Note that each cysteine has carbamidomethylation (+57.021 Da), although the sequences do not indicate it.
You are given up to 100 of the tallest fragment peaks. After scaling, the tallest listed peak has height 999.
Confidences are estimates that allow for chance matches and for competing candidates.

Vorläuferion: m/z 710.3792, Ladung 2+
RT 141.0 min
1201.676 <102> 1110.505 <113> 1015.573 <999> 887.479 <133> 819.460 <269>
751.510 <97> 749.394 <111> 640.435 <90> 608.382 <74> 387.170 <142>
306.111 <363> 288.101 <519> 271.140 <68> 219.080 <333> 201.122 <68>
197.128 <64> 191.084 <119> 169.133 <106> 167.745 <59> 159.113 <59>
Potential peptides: {"SMSVPVPPLETLK + a sodium ion in place of a proton (+21.982 Da) (site open)": "tentative, 40%"}
Precursor neutral mass: 1418.744 Da
Interpreted peaks:
819.46  y7+
1015.57  y9+ +PV
1201.68  y11+ +SV
219.08  b2+ +SM
306.11  b3+ +S
288.10  b3-H2O+
387.17  b4-H2O+
191.08  a2+
169.13  internal-VP-CO
197.13  internal-VP

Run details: Taxon: Pseudomonas aeruginosa PAO1. Conditions of this sample: material: cells; medium: M9 minimal medium; time: 16 h (mid-log phase). Protease: trypsin. The mass spectrometer used for acquisition was Q Exactive.